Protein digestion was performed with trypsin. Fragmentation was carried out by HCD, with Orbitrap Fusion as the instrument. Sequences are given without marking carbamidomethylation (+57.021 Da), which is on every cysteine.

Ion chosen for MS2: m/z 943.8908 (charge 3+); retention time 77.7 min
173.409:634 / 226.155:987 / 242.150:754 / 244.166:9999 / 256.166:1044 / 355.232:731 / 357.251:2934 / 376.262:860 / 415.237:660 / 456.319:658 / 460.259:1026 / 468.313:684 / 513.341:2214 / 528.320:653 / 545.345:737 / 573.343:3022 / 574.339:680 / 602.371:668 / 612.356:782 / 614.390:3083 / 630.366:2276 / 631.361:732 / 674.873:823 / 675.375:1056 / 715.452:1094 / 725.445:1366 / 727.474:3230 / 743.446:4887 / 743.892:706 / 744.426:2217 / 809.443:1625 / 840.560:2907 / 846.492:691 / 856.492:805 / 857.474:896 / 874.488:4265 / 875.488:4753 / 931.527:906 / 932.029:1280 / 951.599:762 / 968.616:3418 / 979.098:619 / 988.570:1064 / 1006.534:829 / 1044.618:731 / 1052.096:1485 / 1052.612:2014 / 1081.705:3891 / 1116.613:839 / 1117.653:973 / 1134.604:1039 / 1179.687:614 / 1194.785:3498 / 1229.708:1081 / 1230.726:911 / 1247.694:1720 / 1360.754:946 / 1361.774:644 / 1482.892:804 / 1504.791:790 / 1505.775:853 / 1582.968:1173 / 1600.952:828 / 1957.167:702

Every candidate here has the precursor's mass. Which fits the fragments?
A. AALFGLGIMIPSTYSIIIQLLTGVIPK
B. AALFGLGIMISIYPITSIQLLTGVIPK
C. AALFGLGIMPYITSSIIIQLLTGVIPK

Which one? C, AALFGLGIMPYITSSIIIQLLTGVIPK.

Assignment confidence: high, 99%
Marked peaks:
ion	m/z
y2	244.166
b8	743.446
b9 isotope	875.488
b9	874.488
y10	1081.705
y11	1194.785
y9	968.616
y7	727.474
y6	614.390
b6	573.343
y3	357.251
y8	840.560
b7	630.366
y5	513.341
b12	1247.694
b8-H2O	725.445
y15	1582.968
a8	715.452
b3	256.166
b11	1134.604
b5	460.259
y2-H2O	226.155
b15-H2O	1504.791
b7-H2O	612.356
y9-NH3	951.599
IQ internal	242.150
a6	545.345
y7-H2O^2	355.232
a9	846.492
a7	602.371
LGIM internal	415.237
y4	456.319